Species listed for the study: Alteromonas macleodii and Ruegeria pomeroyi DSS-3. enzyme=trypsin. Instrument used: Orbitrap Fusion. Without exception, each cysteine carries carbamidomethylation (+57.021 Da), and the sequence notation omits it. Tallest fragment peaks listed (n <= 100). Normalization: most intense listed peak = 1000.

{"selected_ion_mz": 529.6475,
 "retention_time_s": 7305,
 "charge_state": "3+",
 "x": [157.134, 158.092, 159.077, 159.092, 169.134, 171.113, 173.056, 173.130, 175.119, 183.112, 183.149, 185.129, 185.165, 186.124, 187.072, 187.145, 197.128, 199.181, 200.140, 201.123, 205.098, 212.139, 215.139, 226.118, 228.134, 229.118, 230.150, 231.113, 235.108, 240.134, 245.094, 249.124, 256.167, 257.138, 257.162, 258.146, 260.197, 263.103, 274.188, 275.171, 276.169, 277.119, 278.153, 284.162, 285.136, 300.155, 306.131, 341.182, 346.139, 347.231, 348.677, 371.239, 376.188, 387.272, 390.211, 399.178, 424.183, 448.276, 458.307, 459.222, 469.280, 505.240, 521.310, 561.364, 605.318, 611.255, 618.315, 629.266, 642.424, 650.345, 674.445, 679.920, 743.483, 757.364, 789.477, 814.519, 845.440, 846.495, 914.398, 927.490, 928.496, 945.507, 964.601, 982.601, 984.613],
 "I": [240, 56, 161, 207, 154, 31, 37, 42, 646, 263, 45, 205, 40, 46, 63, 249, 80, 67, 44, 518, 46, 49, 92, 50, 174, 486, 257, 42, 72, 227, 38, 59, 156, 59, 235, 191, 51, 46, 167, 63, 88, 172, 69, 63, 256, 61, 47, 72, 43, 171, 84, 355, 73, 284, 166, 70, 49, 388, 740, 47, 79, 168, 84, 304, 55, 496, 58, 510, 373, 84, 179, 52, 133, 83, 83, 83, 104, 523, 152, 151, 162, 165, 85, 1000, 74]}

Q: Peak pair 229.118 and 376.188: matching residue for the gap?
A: The interval measures 147.070 and matches phenylalanine (F), residue mass 147.068.

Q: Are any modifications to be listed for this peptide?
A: No modification to report.

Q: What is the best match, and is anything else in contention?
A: LDFTKPAATLAALVR [99%]

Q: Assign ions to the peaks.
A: {"y1-NH3": 158.092, "y1": 175.119, "a2": 201.123, "b2": 229.118, "int(PAA)": 240.134, "int(LAA)": 256.167, "y2-NH3": 257.162, "y2": 274.188, "int(PAAT)": 341.182, "b3": 376.188, "y3": 387.272, "y4": 458.307, "b4-H2O": 459.222, "b5": 605.318, "y6": 642.424, "y13++": 679.920, "y7": 743.483, "y8": 814.519, "b9-H2O": 927.490, "b9-NH3": 928.496, "b9": 945.507, "y10-H2O": 964.601, "y10": 982.601}